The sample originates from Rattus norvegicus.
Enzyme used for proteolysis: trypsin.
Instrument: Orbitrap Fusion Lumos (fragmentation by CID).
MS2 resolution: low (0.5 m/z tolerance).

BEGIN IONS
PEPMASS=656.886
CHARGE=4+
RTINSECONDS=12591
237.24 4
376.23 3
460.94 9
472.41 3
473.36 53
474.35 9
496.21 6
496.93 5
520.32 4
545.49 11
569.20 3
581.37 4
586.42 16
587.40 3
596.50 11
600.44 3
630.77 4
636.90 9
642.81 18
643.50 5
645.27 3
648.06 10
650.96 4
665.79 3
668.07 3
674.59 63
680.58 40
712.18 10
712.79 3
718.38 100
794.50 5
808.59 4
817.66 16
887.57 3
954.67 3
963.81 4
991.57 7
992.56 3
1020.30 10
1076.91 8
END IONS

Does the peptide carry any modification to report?
Yes - a TMT 6/10/11-plex tag on the N-terminus, a TMT 6/10/11-plex tag on K11 and a TMT 6/10/11-plex tag on K17.

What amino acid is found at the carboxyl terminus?
Lysine, written K.

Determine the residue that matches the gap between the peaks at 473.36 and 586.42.
Spacing 113.06 -> leucine or isoleucine (L/I), residue mass 113.08.

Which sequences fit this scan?
- (+229.16)-FLPGFEAPTYK(+229.16)DTLLPK(+229.16) - 99%

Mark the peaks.
237.24 (y2++) | 376.23 (y1+) | 460.94 (b6++) | 472.41 (b2-H2O+) | 473.36 (y2+) | 474.35 (y2+ iso1) | 586.42 (y3+) | 636.90 (y7++) | 668.07 (b10-H2O++) | 718.38 (y8++) | 808.59 (y10-H2O++) | 817.66 (y10++) | 954.67 (b13-H2O++) | 991.57 (b7+) | 992.56 (b7+ iso1) | 1020.30 (b14++) | 1076.91 (b15++)